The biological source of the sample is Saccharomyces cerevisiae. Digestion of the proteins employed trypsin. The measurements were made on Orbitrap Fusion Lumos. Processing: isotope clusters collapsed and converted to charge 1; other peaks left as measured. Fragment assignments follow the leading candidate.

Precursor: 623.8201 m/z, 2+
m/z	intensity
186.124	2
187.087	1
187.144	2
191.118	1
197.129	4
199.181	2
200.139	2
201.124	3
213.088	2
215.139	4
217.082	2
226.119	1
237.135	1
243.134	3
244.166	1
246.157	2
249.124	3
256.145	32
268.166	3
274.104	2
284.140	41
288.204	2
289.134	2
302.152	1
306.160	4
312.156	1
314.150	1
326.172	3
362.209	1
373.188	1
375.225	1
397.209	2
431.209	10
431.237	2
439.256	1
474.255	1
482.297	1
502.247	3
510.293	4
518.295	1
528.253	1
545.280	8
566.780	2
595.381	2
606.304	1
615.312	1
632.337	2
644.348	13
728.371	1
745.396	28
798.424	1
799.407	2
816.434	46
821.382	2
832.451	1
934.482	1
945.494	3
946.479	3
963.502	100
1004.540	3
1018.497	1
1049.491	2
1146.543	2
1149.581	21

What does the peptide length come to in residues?
11 residues long.

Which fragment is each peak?
246.157 y2, 431.237 y4, 545.280 y5, 644.348 y6, 745.396 y7, 816.434 y8, 963.502 y9, 1149.581 y10, 284.140 b2, 431.209 b3, 502.247 b4, 528.253 y5-NH3, 728.371 y7-NH3, 798.424 y8-H2O, 799.407 y8-NH3, 945.494 y9-H2O, 946.479 y9-NH3, 566.780 y10-NH3++, 256.145 a2, 474.255 a4, 615.312 prec-NH3++, 201.124 internal TV

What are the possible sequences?
PWFATVNGQAR
Confidence: secure, 99%

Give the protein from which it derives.
Fatty acid synthase subunit beta (FAS1, P07149), residues 902 to 912.

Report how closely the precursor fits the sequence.
Error +0.2 ppm vs. calculated m/z 623.8200.

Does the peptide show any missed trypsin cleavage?
None present.

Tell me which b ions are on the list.
b2, b3 and b4.